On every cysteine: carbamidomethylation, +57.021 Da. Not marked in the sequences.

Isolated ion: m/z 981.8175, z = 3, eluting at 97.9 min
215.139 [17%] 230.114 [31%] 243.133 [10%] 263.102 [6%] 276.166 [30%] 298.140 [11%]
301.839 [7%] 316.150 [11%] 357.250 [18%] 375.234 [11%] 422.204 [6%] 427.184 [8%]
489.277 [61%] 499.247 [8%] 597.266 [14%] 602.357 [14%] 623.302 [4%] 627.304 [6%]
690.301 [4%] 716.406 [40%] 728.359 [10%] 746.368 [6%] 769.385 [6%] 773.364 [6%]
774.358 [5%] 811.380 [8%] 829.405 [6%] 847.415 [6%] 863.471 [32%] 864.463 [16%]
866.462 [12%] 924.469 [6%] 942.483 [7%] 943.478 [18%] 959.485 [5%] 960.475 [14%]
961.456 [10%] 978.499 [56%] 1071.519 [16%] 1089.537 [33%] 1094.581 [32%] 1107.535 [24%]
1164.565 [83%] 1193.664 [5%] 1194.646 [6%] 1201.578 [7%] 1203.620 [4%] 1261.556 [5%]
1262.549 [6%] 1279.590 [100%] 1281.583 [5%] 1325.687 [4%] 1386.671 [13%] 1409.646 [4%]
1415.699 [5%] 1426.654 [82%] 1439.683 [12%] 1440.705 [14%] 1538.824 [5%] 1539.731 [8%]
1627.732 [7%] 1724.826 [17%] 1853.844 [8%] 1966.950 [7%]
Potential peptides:
1. TLSSGAQTTIEIDSLFDGEDFNINVTR | 0.99
Modified residues: none
Elemental formula: C126H199N33O48
Calculated mass: 2942.4145 Da
Explained intensity: 72%
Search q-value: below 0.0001
From protein: non-chaperonin molecular chaperone ATPase (SMACR_04972, A0A8S8ZGD3)
Organism: Sordaria macrospora
Precursor neutral mass: 2942.431 Da
Order not fixed by the main ion series: T1-L2, S3-T8, I10-E11, I12-S14, T26-R27
Interpreted peaks:
b2: 215.139
internal QT: 230.114
internal IE: 243.133
internal FD: 263.102
y2: 276.166
internal IDS-18: 298.140
internal IDS: 316.150
y3: 375.234
y4: 489.277
b6-18: 499.247
y5: 602.357
b7-18: 627.304
y6: 716.406
b8-18: 728.359
b8: 746.368
b9-18: 829.405
b9: 847.415
y7: 863.471
b10-18: 942.483
b10-17: 943.478
y8: 978.499
b11-18: 1071.519
b11: 1089.537
y9: 1107.535
y10: 1164.565
y11-17: 1262.549
y11: 1279.590
b14-18: 1386.671
y12: 1426.654
y13: 1539.731

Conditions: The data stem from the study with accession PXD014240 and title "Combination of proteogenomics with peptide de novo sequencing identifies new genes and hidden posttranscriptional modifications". Sample origin: Sordaria macrospora. Enzymatic digestion was performed using trypsin.